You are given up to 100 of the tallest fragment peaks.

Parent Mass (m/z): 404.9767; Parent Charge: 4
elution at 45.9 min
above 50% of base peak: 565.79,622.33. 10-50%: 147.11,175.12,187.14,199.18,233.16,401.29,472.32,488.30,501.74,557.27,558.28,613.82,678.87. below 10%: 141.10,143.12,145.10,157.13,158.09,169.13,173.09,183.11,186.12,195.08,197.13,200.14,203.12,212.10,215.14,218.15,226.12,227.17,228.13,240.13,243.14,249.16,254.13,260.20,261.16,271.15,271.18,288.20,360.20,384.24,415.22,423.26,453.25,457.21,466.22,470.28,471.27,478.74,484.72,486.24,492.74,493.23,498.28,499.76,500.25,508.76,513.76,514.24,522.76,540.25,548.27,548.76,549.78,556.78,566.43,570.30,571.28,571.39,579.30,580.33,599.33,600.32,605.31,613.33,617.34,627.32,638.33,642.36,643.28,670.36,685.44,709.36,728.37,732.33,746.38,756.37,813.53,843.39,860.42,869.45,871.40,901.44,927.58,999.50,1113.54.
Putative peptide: FLLINRNEENRAK, probability 99%
Precursor error: -1.1 ppm
Intensity explained: 59%
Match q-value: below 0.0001
Taxon: Equus caballus
Residues the ladder does not order: F1-L2
Assignments:
* 622.33 = b10++
* 565.79 = y9++
* 199.18 = internal LL-CO
* 233.16 = a2+
* 557.27 = y9-NH3++
* 678.87 = y11++
* 613.82 = b10-NH3++
* 147.11 = y1+
* 488.30 = y4+
* 860.42 = y7+
* 617.34 = y5+
* 261.16 = b2+
* 227.17 = internal LL
* 613.33 = b10-H2O++
* 670.36 = y11-NH3++
* 218.15 = y2+
* 271.15 = internal NR
* 728.37 = y6-H2O+
* 514.24 = internal NRNE
* 200.14 = y2-H2O+
* 599.33 = y5-H2O+
* 843.39 = y7-NH3+
* 746.38 = y6+
* 508.76 = y8++
* 471.27 = y4-NH3+
* 500.25 = y8-NH3++
* 499.76 = y8-H2O++
* 384.24 = internal INR
* 228.13 = internal IN
* 470.28 = y4-H2O+
* 1113.54 = y9-NH3+
* 498.28 = internal INRN
* 415.22 = y10+++
* 999.50 = y8-NH3+

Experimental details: The specimen is from Equus caballus. The study examines systemic proteome changes in early equine pregnancy by comparing blood plasma from pregnant and non-pregnant Thoroughbred mares at day 14 after ovulation. Plasma results were aligned with proteomes of uterine fluid (histotroph) and conceptus yolk sac fluid from 14-day pregnant mares. The proteins were cleaved with trypsin. Frag. method: HCD.